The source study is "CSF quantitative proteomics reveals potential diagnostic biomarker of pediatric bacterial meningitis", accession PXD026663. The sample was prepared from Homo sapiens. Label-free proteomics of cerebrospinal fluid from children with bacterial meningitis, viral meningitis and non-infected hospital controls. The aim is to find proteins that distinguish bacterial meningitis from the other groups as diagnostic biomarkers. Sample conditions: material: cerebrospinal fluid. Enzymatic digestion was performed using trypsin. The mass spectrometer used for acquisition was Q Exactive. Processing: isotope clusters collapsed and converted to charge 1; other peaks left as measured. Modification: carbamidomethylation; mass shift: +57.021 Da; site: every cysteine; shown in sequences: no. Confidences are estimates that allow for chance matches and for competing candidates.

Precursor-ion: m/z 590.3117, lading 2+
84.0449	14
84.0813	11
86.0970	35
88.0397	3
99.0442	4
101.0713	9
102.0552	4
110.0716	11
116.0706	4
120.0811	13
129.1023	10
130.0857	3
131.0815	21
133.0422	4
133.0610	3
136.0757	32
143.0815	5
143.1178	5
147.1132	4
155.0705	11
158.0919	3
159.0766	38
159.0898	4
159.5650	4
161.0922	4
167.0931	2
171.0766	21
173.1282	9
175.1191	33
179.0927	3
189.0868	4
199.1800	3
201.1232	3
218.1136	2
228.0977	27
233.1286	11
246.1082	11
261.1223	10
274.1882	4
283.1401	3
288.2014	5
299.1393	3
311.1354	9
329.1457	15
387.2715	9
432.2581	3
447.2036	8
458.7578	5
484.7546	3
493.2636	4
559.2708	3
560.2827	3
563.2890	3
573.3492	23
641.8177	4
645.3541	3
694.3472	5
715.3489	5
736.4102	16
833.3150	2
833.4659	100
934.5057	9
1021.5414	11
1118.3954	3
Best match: TGSTPYWIVR
Estimated confidence: very high
PTMs: none
Elemental formula: C55H82N14O15
Precursor mass error: +0.4 ppm
Share of listed intensity explained: 70%
Source protein: Cathepsin O (CTSO, P43234)
Position in protein: 279-288
Residues whose order the peaks leave open: T1-G2
Fragment assignments:
ion	m/z
immonium L/I	86.0970
a2+	131.0815
immonium Y	136.0757
y1-NH3+	158.0919
b2+	159.0766
immonium W	159.0898
ST-CO internal	161.0922
ST-H2O internal	171.0766
y1+	175.1191
ST internal	189.0868
a3+	218.1136
b3-H2O+	228.0977
PY-CO internal	233.1286
b3+	246.1082
PY internal	261.1223
y2+	274.1882
b4-H2O+	329.1457
y3+	387.2715
PYW internal	447.2036
y7-H2O++	458.7578
PYWI internal	560.2827
y4+	573.3492
y5+	736.4102
y6+	833.4659
y7+	934.5057
y8+	1021.5414